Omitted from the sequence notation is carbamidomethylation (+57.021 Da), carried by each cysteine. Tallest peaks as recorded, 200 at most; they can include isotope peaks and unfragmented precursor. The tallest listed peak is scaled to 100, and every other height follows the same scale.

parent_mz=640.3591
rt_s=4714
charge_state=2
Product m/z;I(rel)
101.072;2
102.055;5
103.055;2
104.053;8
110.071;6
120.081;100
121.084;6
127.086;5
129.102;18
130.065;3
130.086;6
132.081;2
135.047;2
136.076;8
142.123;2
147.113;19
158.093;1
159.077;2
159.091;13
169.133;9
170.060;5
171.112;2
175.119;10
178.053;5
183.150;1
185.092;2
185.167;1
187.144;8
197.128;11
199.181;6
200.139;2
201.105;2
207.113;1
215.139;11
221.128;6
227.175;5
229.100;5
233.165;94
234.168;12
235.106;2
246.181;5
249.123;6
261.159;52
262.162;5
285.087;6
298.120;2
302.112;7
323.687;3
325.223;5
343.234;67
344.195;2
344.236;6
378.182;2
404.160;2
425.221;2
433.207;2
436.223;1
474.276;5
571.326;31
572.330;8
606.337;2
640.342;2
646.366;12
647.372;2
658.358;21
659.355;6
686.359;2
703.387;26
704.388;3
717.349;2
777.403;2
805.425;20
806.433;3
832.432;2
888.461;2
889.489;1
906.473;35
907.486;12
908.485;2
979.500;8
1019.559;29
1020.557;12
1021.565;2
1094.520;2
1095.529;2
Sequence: FLITFSPMPVK (confidence 99%)
Modified residues: none | Error: -0.8 ppm | Explained intensity: 77% | Backbone bonds with an ion: 9 of 10 | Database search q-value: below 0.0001 | Source protein: Eukaryotic translation initiation factor 3 subunit B (DPMN_035275, A0A9D4M701) | Residues: 274-284 | Observed mass: 1278.704 Da | Residues whose order the peaks leave open: F1-L2
Annotated peaks: 104.053: immonium M, 120.081: immonium F, 121.084: immonium F+i, 129.102: y1-H2O, 130.086: y1-NH3, 147.113: y1, 169.133: int PV-CO, 185.092: int SP, 187.144: int IT-CO, 197.128: int PV, 199.181: int LI-CO, 201.105: int PM-CO, 207.113: int FS-CO, 215.139: int IT, 221.128: int TF-CO, 227.175: int LI, 229.100: int PM, 233.165: a2, 234.168: a2+i, 235.106: int FS, 246.181: y2, 249.123: int TF, 261.159: b2, 262.162: b2+i, 325.223: y3-H2O, 343.234: y3, 344.236: y3+i, 425.221: int PMPV, 433.207: int TFSP, 474.276: y4, 571.326: y5, 572.330: y5+i, 658.358: y6, 805.425: y7, 806.433: y7+i, 888.461: y8-H2O, 906.473: y8, 1019.559: y9, 1020.557: y9+i, 1021.565: y9+2i
Looks chimeric with: WDFEPFGNIR, charge 2, m/z 640.81; its peaks: 175.119: y1, 302.112: b2, 606.337: y5, 703.387: y6, 832.432: y7, 979.500: y8, 1094.520: y9

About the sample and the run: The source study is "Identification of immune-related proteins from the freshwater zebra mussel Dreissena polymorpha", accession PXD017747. Sampled organism(s): Dreissena polymorpha. Peptides were generated by digestion with trypsin. The data come from Q Exactive HF.